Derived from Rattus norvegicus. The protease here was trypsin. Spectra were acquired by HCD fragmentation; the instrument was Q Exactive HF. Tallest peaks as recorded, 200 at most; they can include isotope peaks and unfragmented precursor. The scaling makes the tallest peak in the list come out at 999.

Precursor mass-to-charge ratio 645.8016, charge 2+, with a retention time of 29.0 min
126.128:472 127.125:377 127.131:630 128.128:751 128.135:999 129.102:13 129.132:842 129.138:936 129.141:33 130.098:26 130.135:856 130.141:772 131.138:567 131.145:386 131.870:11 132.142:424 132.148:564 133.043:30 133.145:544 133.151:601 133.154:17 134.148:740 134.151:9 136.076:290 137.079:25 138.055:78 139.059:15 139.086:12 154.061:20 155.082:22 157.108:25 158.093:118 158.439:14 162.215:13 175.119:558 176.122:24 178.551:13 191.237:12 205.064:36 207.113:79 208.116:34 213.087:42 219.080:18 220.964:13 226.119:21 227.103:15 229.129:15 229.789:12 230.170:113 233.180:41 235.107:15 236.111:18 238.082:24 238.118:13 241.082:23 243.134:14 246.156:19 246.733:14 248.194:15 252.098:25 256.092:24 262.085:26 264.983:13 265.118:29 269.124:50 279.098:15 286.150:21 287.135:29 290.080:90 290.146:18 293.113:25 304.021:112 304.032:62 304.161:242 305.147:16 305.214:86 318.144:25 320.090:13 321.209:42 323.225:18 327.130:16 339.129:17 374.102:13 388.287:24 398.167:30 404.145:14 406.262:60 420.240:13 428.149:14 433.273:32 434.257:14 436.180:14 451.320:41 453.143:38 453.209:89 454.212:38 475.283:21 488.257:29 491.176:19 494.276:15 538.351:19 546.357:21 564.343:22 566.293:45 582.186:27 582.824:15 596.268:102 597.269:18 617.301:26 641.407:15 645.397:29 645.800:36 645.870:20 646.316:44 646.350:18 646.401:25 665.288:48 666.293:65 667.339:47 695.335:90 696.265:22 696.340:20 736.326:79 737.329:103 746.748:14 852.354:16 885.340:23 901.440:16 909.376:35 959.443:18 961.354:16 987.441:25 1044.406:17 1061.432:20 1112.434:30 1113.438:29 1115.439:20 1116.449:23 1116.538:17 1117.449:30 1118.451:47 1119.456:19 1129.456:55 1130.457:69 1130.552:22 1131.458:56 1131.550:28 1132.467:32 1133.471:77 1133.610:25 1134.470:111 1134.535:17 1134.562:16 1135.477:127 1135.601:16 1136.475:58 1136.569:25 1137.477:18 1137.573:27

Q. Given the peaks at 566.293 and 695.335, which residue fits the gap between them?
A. Observed difference: 129.042. Matching residue: glutamate (E). Residue mass: 129.043.

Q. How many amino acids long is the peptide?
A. Residues: 7.

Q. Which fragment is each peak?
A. y1 (175.119), y2 (304.161), y4 (596.268), y6 (885.340), b1 (406.262), b2 (566.293), b3 (695.335), b5 (987.441), y1-18 (157.108), y1-17 (158.093), y2-18 (286.150), y2-17 (287.135), a3 (667.339), a5 (959.443), precursor^2+ (645.800), internal-C(+57.02)EY (453.143), internal-C(+57.02)EYE (582.186), Imm-C(cam) (133.043), Imm-Y (136.076), intact tag (305.214), reporter (126.128), reporter (127.125), reporter (127.131), reporter (128.128), reporter (128.135), reporter (129.132), reporter (129.138), reporter (129.141), reporter (130.135), reporter (130.141), reporter (131.138), reporter (131.145), reporter (132.142), reporter (132.148), reporter (133.145), reporter (133.151), reporter (133.154), reporter (134.148), reporter (134.151), Imm-Y isotope (137.079), y1 isotope (176.122), y4 isotope (597.269), b3 isotope (696.340)

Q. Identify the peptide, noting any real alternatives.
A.
- (+304.21)-TC(+57.02)EYEER (confidence 95%)

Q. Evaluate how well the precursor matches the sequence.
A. Theory gives m/z 645.8014; the error is then +0.3 ppm.

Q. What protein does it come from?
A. PHD finger protein 11 (Phf11, Q5I0E2), residues 269 to 275 (other genes whose proteins hold it: 2).

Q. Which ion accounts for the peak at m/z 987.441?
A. That's b5 at m/z 987.441, in other words the first 5 residues (TCEYE), charge 1+.

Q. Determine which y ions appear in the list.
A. y1, y2, y4 and y6.